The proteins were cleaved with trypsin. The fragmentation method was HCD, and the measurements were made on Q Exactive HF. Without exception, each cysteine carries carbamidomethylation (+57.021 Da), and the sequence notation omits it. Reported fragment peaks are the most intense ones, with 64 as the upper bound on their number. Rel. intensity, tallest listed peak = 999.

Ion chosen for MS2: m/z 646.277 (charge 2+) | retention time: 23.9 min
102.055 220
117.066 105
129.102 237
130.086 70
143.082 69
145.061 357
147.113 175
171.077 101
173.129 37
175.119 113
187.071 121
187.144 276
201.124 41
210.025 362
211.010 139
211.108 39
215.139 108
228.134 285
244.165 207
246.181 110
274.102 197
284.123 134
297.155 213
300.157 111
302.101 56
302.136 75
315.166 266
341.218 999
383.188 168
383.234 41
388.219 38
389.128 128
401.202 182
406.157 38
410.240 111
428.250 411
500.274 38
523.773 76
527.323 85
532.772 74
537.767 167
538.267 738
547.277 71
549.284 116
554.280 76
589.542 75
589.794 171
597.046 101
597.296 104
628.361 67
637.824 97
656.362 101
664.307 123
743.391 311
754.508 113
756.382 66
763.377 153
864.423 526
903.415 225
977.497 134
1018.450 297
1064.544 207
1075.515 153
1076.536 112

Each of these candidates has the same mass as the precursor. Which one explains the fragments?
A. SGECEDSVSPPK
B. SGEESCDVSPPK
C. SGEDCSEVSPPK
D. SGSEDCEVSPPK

SGEDCSEVSPPK, candidate C. Matched ions (b and y): 8 for A, 8 for B, 12 for C and 7 for D.

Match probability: 0.99
Explained peaks: imm. E = 102.055, a2 = 117.066, y1-H2O = 129.102, y1-NH3 = 130.086, b2 = 145.061, y1 = 147.113, y2 = 244.165, b3 = 274.102, y3 = 341.218, b4 = 389.128, y4-H2O = 410.240, y4 = 428.250, y5 = 527.323, y6 = 656.362, y7 = 743.391, y8 = 903.415, y9 = 1018.450